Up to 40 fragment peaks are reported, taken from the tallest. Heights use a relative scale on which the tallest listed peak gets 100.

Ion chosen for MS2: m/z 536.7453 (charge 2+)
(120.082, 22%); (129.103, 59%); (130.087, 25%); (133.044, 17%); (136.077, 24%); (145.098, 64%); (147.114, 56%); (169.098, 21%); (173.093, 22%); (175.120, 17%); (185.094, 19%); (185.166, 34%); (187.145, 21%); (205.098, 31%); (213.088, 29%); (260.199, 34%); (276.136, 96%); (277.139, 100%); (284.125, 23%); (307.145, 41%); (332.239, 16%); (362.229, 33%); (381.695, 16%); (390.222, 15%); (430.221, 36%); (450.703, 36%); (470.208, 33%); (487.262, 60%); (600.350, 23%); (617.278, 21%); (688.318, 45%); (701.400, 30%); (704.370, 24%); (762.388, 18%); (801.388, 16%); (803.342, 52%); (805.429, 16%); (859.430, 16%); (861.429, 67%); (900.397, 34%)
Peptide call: TAPDAFYC[Carbamidomethyl]K
Match confidence: 99%
Error: +6.1 ppm | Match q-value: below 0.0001 | Observed mass: 1071.476 Da | Order not shown by the fragments: T1-A2
Assigned peaks:
(120.082, 22%) (F immonium); (129.103, 59%) (y1-H2O); (130.087, 25%) (y1-NH3); (133.044, 17%) (C(cam) immonium); (136.077, 24%) (Y immonium); (145.098, 64%) (a2); (147.114, 56%) (y1); (169.098, 21%) (?); (173.093, 22%) (b2); (175.120, 17%) (?); (185.094, 19%) (?); (185.166, 34%) (?); (187.145, 21%) (?); (205.098, 31%) (?); (213.088, 29%) (?); (260.199, 34%) (?); (276.136, 96%) (?); (277.139, 100%) (?); (284.125, 23%) (int(APD)); (307.145, 41%) (y2); (332.239, 16%) (?); (362.229, 33%) (?); (381.695, 16%) (?); (390.222, 15%) (?); (430.221, 36%) (?); (450.703, 36%) (y7²⁺); (470.208, 33%) (y3); (487.262, 60%) (?); (600.350, 23%) (?); (617.278, 21%) (y4); (688.318, 45%) (y5); (701.400, 30%) (?); (704.370, 24%) (?); (762.388, 18%) (?); (801.388, 16%) (?); (803.342, 52%) (y6); (805.429, 16%) (?); (859.430, 16%) (?); (861.429, 67%) (?); (900.397, 34%) (y7)

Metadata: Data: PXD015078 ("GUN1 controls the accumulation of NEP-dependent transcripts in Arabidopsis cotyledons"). Organism(s): Arabidopsis thaliana. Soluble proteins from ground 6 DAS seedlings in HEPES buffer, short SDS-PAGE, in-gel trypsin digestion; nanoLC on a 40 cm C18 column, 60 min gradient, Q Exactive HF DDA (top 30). Conditions of this sample: strain: Col-0; genotype: wild type; material: seedlings (cotyledons); treatment: lincomycin; time: 6 days after sowing; extract: soluble protein fraction. The proteins were cleaved with trypsin.